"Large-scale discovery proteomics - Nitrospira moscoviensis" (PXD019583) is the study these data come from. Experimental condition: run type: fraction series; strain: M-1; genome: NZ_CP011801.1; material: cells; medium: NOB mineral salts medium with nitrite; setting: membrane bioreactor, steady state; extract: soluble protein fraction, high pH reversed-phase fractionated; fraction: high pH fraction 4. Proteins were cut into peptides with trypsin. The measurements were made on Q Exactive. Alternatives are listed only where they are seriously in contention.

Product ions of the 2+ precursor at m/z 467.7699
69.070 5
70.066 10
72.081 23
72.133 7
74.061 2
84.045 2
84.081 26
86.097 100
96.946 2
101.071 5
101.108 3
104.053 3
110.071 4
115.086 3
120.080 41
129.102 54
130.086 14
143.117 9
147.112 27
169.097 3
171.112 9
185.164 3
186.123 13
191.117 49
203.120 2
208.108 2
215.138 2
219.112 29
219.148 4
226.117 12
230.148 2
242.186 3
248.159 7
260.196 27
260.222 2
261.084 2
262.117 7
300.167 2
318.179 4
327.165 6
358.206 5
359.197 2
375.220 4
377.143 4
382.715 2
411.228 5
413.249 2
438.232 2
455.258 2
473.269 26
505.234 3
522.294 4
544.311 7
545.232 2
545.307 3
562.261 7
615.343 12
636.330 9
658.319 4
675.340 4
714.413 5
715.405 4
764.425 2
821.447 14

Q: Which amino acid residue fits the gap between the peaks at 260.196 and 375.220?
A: That is a gap of 115.024, so it matches aspartate (D) (residue mass 115.027).

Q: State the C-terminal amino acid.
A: K = lysine.

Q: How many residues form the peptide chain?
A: Length: 8 residues.

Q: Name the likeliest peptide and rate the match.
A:
#1 IGKNFDLK (confidence 99%)

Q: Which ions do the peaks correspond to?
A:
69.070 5 n/a
70.066 10 n/a
72.081 23 n/a
72.133 7 n/a
74.061 2 n/a
84.045 2 n/a
84.081 26 immonium K-17
86.097 100 immonium L/I
96.946 2 n/a
101.071 5 n/a
101.108 3 immonium K
104.053 3 n/a
110.071 4 n/a
115.086 3 n/a
120.080 41 immonium F
129.102 54 y1-18
130.086 14 y1-17
143.117 9 a2
147.112 27 y1
169.097 3 n/a
171.112 9 b2
185.164 3 n/a
186.123 13 int(GK)
191.117 49 n/a
203.120 2 n/a
208.108 2 n/a
215.138 2 n/a
219.112 29 n/a
219.148 4 n/a
226.117 12 n/a
230.148 2 n/a
242.186 3 y2-18
248.159 7 n/a
260.196 27 y2
260.222 2 n/a
261.084 2 n/a
262.117 7 int(NF)
300.167 2 int(GKN)
318.179 4 n/a
327.165 6 n/a
358.206 5 n/a
359.197 2 n/a
375.220 4 y3
377.143 4 int(NFD)
382.715 2 y6^2
411.228 5 y7^2
413.249 2 b4
438.232 2 n/a
455.258 2 n/a
473.269 26 n/a
505.234 3 int(KNFD)
522.294 4 y4
544.311 7 n/a
545.232 2 n/a
545.307 3 n/a
562.261 7 n/a
615.343 12 n/a
636.330 9 y5
658.319 4 b6-17
675.340 4 b6
714.413 5 n/a
715.405 4 n/a
764.425 2 y6
821.447 14 y7
Another precursor seems to contribute: AFVAAPQTK (2+), giving b2 219.112; y2 248.159; b3 318.179; y4 473.269; y6 615.343; y7 714.413